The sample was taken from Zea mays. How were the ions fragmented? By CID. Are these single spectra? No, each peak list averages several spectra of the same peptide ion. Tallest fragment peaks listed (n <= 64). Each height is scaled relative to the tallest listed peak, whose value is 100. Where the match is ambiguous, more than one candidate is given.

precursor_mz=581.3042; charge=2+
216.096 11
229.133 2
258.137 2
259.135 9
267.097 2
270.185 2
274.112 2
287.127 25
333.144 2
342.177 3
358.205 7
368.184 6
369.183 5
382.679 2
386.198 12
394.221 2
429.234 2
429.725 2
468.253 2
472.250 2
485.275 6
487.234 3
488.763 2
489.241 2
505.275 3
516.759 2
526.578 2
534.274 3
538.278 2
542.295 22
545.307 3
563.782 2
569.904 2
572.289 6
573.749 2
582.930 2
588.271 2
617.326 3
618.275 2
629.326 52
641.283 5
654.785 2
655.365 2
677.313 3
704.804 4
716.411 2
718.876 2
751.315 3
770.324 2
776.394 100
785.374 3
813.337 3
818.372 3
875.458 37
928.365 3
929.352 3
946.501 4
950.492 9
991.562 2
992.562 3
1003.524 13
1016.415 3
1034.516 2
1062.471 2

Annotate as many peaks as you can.
y(4) 485.275
y(5) 542.295
y(6) 629.326
y(8) 875.458
y(9) 946.501
y(10) 1003.524
b(3) 216.096
b(4) 287.127
b(5) 386.198
b(8) 677.313
y(3)-NH3 369.183
y(4)-NH3 468.253
y(8)-NH3^2 429.725
b(5)-H2O 368.184
a(4) 259.135
a(5) 358.205
p-H2O^2 572.289

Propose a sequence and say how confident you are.
  SAGAVFSGVNPR: 99%

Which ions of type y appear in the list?
y4, y5, y6, y8, y9 and y10.

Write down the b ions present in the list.
b3, b4, b5 and b8.